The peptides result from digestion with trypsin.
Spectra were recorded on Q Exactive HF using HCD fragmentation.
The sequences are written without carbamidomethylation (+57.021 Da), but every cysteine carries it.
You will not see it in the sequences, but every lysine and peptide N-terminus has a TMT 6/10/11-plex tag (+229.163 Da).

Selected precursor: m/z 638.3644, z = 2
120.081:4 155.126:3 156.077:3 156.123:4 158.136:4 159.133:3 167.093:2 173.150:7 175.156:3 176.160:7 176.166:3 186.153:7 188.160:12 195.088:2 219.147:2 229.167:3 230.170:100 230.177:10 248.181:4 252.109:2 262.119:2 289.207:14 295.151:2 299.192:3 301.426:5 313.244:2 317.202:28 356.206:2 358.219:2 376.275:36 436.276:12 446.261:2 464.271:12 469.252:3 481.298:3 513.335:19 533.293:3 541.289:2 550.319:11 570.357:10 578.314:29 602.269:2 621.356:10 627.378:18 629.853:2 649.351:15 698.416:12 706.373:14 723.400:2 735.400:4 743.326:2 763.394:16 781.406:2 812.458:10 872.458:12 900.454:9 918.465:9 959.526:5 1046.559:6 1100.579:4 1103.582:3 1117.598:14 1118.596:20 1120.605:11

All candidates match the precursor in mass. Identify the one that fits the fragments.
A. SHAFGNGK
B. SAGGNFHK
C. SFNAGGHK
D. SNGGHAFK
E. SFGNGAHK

SFNAGGHK, option C. Per candidate, the matched b and y ions number 4 for A, 6 for B, 14 for C, 4 for D and 8 for E.

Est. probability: 99%
Fragment ions:
y1: 376.28
y2: 513.34
y3: 570.36
y4: 627.38
y5: 698.42
y6: 812.46
y7: 959.53
b1: 317.20
b2: 464.27
b3: 578.31
b4: 649.35
b5: 706.37
b6: 763.39
b7: 900.45
b2-H2O: 446.26
a1: 289.21
a2: 436.28
a3: 550.32
a4: 621.36
a6: 735.40
a7: 872.46
parent-NH3^2+: 629.85
int. GH-CO: 167.09
int. GH: 195.09
int. GGH: 252.11
int. FN: 262.12
immonium F: 120.08
whole tag: 230.17